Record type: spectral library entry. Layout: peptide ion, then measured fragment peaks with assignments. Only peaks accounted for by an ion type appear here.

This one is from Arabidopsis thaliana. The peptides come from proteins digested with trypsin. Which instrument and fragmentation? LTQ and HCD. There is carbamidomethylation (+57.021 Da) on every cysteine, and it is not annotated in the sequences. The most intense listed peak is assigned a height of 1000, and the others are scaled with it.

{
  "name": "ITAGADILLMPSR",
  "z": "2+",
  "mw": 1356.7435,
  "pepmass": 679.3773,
  "mass": [175.119, 187.144, 197.128, 215.139, 359.203, 490.243, 536.796, 603.329, 716.411, 829.497, 944.522, 1072.585, 1143.614],
  "h": [228, 716, 571, 1000, 594, 451, 277, 463, 540, 283, 343, 546, 578],
  "ann": ["y1", "a2", "b2-18", "b2", "y3", "y4", "y10^2+", "y5", "y6", "y7", "y8", "y10", "y11"]
}
Confidence in the match: 99%